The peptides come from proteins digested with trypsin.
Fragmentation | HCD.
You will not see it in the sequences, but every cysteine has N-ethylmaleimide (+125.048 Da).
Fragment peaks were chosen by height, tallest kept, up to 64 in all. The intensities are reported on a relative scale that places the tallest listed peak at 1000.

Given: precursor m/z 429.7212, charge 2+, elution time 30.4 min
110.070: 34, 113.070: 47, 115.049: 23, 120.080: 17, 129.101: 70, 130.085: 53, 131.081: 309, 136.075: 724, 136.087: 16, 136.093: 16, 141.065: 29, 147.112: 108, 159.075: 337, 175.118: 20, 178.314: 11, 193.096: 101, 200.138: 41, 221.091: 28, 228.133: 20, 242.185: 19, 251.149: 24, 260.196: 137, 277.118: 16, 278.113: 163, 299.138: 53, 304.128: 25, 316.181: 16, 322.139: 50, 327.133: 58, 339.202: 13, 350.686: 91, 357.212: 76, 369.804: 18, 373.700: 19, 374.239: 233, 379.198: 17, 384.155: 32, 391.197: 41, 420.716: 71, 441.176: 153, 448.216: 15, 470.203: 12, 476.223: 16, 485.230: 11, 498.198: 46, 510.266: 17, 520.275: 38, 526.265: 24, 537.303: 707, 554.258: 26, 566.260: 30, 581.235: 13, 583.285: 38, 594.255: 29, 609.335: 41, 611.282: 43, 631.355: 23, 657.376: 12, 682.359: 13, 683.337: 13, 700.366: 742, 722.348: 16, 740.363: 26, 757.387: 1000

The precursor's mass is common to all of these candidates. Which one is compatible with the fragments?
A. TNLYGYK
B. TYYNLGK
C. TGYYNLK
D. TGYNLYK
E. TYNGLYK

C fits best.

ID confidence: confident, 99%
Peak identities: y(1)-H2O+ = 129.101; y(1)-NH3+ = 130.085; a(2)+ = 131.081; immonium Y = 136.075; b(2)-H2O+ = 141.065; y(1)+ = 147.112; b(2)+ = 159.075; int. GY-CO = 193.096; int. NL-CO = 200.138; int. GY = 221.091; int. NL = 228.133; y(2)-H2O+ = 242.185; y(2)+ = 260.196; int. YN = 278.113; int. YY-CO = 299.138; b(3)-H2O+ = 304.128; b(3)+ = 322.139; int. YY = 327.133; y(5)++ = 350.686; y(3)-NH3+ = 357.212; y(3)+ = 374.239; y(6)++ = 379.198; int. GYY = 384.155; int. YNL = 391.197; precursor-H2O++ = 420.716; int. YYN = 441.176; int. GYYN = 498.198; y(4)-NH3+ = 520.275; y(4)+ = 537.303; int. YYNL = 554.258; b(5)-H2O+ = 581.235; y(5)-NH3+ = 683.337; y(5)+ = 700.366; y(6)-NH3+ = 740.363; y(6)+ = 757.387